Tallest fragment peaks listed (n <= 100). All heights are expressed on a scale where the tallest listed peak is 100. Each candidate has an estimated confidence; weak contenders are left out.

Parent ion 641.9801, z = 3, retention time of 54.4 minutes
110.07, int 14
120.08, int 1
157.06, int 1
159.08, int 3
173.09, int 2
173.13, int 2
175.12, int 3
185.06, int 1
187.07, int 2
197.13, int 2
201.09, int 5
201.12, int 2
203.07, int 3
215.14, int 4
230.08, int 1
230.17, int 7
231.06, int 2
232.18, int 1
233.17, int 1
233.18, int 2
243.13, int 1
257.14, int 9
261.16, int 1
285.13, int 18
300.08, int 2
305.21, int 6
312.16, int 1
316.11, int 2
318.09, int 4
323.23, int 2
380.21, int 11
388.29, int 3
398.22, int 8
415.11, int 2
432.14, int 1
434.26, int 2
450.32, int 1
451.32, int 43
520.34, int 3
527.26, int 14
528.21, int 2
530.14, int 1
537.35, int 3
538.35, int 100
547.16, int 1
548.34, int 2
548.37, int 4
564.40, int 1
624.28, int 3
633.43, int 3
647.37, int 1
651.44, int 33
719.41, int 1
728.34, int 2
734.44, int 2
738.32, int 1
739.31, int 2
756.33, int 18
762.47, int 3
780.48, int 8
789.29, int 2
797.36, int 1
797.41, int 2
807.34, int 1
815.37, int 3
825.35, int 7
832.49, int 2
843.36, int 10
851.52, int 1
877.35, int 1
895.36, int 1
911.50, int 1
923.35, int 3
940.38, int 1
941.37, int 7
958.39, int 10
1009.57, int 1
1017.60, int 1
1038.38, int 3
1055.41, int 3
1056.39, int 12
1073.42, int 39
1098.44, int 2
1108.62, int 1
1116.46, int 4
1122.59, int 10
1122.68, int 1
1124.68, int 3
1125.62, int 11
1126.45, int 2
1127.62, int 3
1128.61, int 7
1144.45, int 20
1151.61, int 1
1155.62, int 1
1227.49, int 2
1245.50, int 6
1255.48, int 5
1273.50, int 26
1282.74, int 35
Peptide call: HFLEDNSDDAELSK[TMTpro]
Conf.: very high, 99%
Mods: a TMTpro tag on K14
Chemical formula: C76[13C]7H127N19[15N]2O31
Theoretical neutral mass: 1922.9182 Da
Precursor error: +0.1 ppm
Protein match: Septin-4 (Septin4, A0A096MJN4)
Measured neutral mass: 1922.918 Da
Order not fixed by the main ion series: H1-F2, D5-N6
Peak identities:
451.32  y1+
538.35  y2+
651.44  y3+
780.48  y4+
851.52  y5+
285.13  b2+
398.22  b3+
527.26  b4+
756.33  b6+
843.36  b7+
958.39  b8+
1073.42  b9+
1144.45  b10+
1273.50  b11+
520.34  y2-H2O+
633.43  y3-H2O+
762.47  y4-H2O+
380.21  b3-H2O+
624.28  b5-H2O+
738.32  b6-H2O+
739.31  b6-NH3+
825.35  b7-H2O+
940.38  b8-H2O+
941.37  b8-NH3+
1055.41  b9-H2O+
1056.39  b9-NH3+
528.21  b9-H2O++
1126.45  b10-H2O+
1255.48  b11-H2O+
257.14  a2+
728.34  a6+
815.37  a7+
1116.46  a10+
1245.50  a11+
159.08  internal DA-CO
173.09  internal AE-CO
173.13  internal LS-CO
185.06  internal SD-H2O
187.07  internal DA
201.09  internal AE
201.12  internal LS
203.07  internal SD
215.14  internal LE-CO
230.08  internal DN
231.06  internal DD
233.17  internal FL-CO
243.13  internal LE
261.16  internal FL
300.08  internal SDD-H2O
316.11  internal DAE
318.09  internal SDD
432.14  internal DNSD
110.07  H immonium
120.08  F immonium
305.21  cleaved tag

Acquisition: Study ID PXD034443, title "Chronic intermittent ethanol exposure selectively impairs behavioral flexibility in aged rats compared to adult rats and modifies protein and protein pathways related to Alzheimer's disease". The sample originates from Rattus norvegicus. Sample details: material: hippocampus; time: young adult (8 weeks old at start); tmt mix: ethanol gavage and water gavage rats; fraction: 4. The peptides result from digestion with trypsin. Analysis was carried out on Q Exactive HF.